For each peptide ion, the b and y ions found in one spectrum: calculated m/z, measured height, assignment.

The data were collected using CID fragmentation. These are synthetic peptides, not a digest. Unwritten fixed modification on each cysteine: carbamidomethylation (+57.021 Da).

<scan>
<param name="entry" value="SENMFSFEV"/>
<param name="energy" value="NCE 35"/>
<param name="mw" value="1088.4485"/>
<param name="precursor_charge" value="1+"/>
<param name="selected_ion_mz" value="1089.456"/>
<mzs>331.12 394.20 462.17 609.23 628.30 696.27 759.34 843.33 873.38 972.38</mzs>
<intensities>0.04 0.01 0.08 0.28 0.10 0.16 0.09 0.59 0.12 1.00</intensities>
<ann>"b3" "y3" "b4" "b5" "y5" "b6" "y6" "b7" "y7" "b8"</ann>
</scan>

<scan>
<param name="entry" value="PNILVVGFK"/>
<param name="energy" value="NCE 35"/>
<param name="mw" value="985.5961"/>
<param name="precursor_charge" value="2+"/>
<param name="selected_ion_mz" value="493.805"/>
<mzs>147.11 212.10 294.18 325.19 351.20 438.27 445.28 450.27 537.34 549.34 636.41 662.42 693.43 775.51 840.50 889.55</mzs>
<intensities>0.02 0.60 0.03 0.42 0.28 0.14 0.01 0.42 0.12 0.69 0.09 1.00 0.03 0.85 0.04 0.37</intensities>
<ann>"y1" "b2" "y2" "b3" "y3" "b4" "y8²⁺" "y4" "b5" "y5" "b6" "y6" "b7" "y7" "b8" "y8"</ann>
</scan>

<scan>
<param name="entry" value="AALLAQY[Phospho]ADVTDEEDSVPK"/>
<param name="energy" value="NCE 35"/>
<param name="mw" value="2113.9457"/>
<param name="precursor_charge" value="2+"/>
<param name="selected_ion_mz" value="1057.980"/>
<mzs>343.23 369.25 430.27 440.29 510.23 545.29 559.76 568.35 617.28 652.80 674.34 774.31 803.38 811.38 838.34 873.86 882.41 918.41 930.40 986.94 997.44 1019.45 1022.46 1096.51 1118.52 1197.56 1233.55 1304.59 1312.58 1441.62 1547.61 1570.67 1675.67 1685.69 1746.71 1772.73 1871.79 1968.85</mzs>
<intensities>0.02 0.02 0.06 0.06 0.01 0.05 0.03 0.05 0.05 0.02 0.06 0.06 0.10 0.17 0.06 0.15 0.14 0.31 0.11 0.10 0.23 1.00 0.09 0.51 0.18 0.11 0.25 0.31 0.07 0.04 0.23 0.04 0.03 0.03 0.14 0.02 0.26 0.02</intensities>
<ann>"y3" "b4" "y4" "b5" "y9²⁺" "y5" "y10²⁺" "b6" "y11²⁺" "y12²⁺" "y6" "y13²⁺" "y7" "b7" "y14²⁺" "y15²⁺" "b8" "y8" "y16²⁺" "y17²⁺" "b9" "y9" "y18²⁺" "b10" "y10" "b11" "y11" "y12" "b12" "b13" "y13" "b14" "y14" "b15" "y15" "b16" "b17" "b18"</ann>
</scan>

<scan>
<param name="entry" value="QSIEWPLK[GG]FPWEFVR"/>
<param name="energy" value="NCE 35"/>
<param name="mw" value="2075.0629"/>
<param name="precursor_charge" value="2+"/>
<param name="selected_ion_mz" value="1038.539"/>
<mzs>421.26 458.22 550.30 611.82 644.30 668.36 716.89 736.38 741.36 809.93 833.43 854.44 874.45 930.99 974.51 980.50 1096.58 1222.64 1243.65 1335.72 1432.77 1618.85 1655.82 1747.90 1901.96</mzs>
<intensities>0.09 0.04 0.07 0.02 0.04 0.01 0.62 0.03 0.01 0.72 0.81 0.02 0.04 0.07 0.03 0.96 0.15 0.18 0.11 0.04 1.00 0.11 0.02 0.03 0.01</intensities>
<ann>"y3" "b4" "y4" "y8²⁺" "b5" "y9²⁺" "y10²⁺" "y5" "b6" "y11²⁺" "y6" "b7" "y12²⁺" "y13²⁺" "y14²⁺" "y7" "b8" "y8" "b9" "y9" "y10" "y11" "b12" "y12" "b14"</ann>
</scan>

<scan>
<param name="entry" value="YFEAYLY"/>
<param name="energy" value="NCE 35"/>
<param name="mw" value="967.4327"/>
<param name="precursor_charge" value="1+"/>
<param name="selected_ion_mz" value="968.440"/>
<mzs>295.17 311.14 440.18 458.23 511.22 529.27 658.31 674.28 787.37 805.38</mzs>
<intensities>0.01 0.02 0.07 0.02 0.11 0.02 0.05 0.34 1.00 0.02</intensities>
<ann>"y2" "b2" "b3" "y3" "b4" "y4" "y5" "b5" "b6" "y6"</ann>
</scan>

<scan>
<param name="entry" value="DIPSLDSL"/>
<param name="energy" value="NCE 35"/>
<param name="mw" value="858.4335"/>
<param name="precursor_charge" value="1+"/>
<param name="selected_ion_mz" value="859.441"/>
<mzs>413.20 447.24 526.29 631.33 641.31 728.35</mzs>
<intensities>0.24 0.02 0.14 1.00 0.18 0.37</intensities>
<ann>"b4" "y4" "b5" "y6" "b6" "b7"</ann>
</scan>